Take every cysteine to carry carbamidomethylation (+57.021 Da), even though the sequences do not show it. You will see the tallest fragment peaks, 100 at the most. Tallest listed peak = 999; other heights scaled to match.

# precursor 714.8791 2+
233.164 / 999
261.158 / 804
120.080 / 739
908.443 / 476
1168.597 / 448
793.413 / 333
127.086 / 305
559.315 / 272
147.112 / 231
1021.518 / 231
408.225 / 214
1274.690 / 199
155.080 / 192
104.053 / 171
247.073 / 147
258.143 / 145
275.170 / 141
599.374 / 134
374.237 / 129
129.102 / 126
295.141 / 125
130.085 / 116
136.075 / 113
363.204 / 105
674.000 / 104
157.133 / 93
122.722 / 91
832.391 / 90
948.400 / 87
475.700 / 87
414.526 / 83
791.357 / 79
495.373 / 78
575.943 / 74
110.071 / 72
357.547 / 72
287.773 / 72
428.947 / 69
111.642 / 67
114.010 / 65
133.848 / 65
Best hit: IFFLDSFGQVQK
Conf.: high
Other candidates: -
Modifications: none
Elemental formula: C69H101N15O18
Monoisotopic mass: 1427.7449 Da
Precursor mass error: -0.9 ppm
Cleavages seen: 8 of 11
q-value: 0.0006
From protein: Thioredoxin domain-containing protein 12-like (LOC116293063, A0A6P8HUN3)
Protein positions: 122-133
Order not fixed by the main ion series: I1-F2, S6-F7, G8-Q9
Peak annotations:
120.080 F immonium
129.102 y1-H2O
130.085 y1-NH3
147.112 y1
233.164 a2
258.143 y2-NH3
261.158 b2
275.170 y2
295.141 internal FF
374.237 y3
408.225 b3
559.315 y5
793.413 y7
908.443 y8
1021.518 y9
1168.597 y10

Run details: The specimen is from Actinia fragacea. Digestion protease: trypsin. Instrument: Q Exactive HF.